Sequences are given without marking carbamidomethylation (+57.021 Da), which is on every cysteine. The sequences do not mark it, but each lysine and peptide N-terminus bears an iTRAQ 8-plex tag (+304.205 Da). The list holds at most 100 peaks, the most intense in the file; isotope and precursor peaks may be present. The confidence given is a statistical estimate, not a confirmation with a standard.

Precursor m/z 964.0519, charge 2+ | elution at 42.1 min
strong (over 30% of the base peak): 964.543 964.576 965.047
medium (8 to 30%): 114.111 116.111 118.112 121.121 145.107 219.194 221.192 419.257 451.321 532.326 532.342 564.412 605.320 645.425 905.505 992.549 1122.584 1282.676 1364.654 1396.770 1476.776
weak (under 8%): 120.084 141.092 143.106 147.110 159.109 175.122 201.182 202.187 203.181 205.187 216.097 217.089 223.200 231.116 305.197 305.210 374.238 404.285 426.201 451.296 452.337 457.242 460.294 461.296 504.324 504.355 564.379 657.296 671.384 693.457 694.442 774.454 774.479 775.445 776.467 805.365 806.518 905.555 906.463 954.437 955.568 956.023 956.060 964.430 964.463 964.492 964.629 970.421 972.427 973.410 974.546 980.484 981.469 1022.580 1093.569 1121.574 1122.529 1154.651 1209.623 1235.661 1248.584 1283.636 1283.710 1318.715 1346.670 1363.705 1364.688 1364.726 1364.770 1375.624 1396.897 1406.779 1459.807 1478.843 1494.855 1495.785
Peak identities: 451.321 y1 +K, 564.412 y2 +I, 693.457 y3 +E, 806.518 y4 +L, 1282.676 y8, 419.257 b1 +N, 532.342 b2 +L, 645.425 b3 +I, 774.454 b4 +E, 905.505 b5 +M, 992.549 b6 +S, 1121.574 b7 +E, 1363.705 b9 +LE, 1476.776 b10 +I, 974.546 b6-18, 1346.670 b9-17, 504.355 a2, 964.543 a6, 114.111 tag reporter, 116.111 tag reporter, 118.112 tag reporter, 121.121 tag reporter
Rank 1: NLIEMSELEIK - 0.99
Modifications: only the fixed ones | Molecular formula: C71[13C]14H147N19[15N]2O26S | Theoretical neutral mass: 1926.0957 Da | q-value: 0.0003 | Protein's organism: Felis catus | Measured neutral mass: 1926.089 Da

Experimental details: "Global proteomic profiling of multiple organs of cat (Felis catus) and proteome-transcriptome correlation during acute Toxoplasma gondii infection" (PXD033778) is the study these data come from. Sample source (organism): Felis catus. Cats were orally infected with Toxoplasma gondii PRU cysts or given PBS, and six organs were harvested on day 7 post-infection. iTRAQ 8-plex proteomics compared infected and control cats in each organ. Sample conditions: time: 7 days post-infection. Proteolysis was carried out with trypsin. Which instrument? TripleTOF 5600.